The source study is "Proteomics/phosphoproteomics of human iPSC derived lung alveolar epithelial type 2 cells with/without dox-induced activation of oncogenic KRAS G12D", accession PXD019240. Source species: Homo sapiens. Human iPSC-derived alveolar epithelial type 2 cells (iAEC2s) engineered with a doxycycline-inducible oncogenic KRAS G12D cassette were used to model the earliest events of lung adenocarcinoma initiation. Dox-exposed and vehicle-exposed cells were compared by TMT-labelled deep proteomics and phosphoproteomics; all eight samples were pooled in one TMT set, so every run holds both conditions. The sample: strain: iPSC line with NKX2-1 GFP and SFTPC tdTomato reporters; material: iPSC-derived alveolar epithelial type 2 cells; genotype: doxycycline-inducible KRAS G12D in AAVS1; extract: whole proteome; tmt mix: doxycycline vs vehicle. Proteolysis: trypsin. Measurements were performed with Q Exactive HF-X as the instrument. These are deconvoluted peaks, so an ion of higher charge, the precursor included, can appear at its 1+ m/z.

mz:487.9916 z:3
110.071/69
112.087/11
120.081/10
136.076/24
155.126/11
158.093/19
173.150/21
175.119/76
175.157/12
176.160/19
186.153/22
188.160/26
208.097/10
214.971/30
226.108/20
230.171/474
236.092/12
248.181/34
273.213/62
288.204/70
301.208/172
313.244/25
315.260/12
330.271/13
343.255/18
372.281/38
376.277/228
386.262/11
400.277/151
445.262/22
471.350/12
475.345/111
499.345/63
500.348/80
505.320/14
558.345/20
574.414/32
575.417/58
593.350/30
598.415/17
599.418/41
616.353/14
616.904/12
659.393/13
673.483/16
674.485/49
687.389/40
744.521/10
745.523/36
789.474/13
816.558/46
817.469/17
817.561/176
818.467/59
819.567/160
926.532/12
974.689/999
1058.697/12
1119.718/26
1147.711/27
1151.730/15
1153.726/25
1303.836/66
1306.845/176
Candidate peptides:
1) [TMT6plex]-LSK[TMT6plex]AVEK[TMT6plex] (prob. 0.60)
Peak assignments: 230.17 = cleaved tag, 376.28 = y1, 1119.72 = y6, 343.26 = b1, 505.32 = y2, 315.26 = a1